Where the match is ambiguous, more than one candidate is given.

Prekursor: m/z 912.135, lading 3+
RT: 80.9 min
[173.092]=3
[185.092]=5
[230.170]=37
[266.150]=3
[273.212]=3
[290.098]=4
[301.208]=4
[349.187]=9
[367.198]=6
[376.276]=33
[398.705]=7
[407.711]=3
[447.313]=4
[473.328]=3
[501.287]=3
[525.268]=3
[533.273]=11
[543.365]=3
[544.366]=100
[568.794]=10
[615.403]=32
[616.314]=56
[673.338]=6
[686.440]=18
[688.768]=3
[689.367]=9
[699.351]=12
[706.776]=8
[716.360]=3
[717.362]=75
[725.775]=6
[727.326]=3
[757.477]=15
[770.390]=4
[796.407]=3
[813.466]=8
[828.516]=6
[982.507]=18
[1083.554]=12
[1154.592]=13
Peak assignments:
376.276,y1
447.313,y2
544.366,y3
615.403,y4
686.440,y5
757.477,y6
828.516,y7
301.208,b1
501.287,b3
616.314,b4
717.362,b5
982.507,b8
1083.554,b9
1154.592,b10
699.351,b5-H2O
796.407,b6-H2O
273.212,a1
689.367,a5
173.092,internal AT
266.150,internal PPA
290.098,internal SSD
367.198,internal TPPA
525.268,internal PPATAS
230.170,tag ion
Top hit: (+229.16)-AAEDTPPATASSDSSSTTAAAAPAK(+229.16)
P(correct): 0.99
PTMs: a TMT 6/10/11-plex tag on the N-terminus and a TMT 6/10/11-plex tag on K25
Formula: C108[13C]8H190N28[15N]2O45
Matched intensity: 84%
Backbone bonds with an ion: 14 of 24
Measured neutral mass: 2733.383 Da
Residues the ladder does not order: A2-E3, P6-A8, S11-T18

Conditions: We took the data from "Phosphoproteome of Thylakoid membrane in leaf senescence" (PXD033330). This sample is of Arabidopsis thaliana origin. Sample details: material: leaf thylakoid membrane; extract: phosphopeptides (Fe3+-NTA IMAC enrichment); fraction: 03. Protein cleavage by trypsin. The data come from Q Exactive.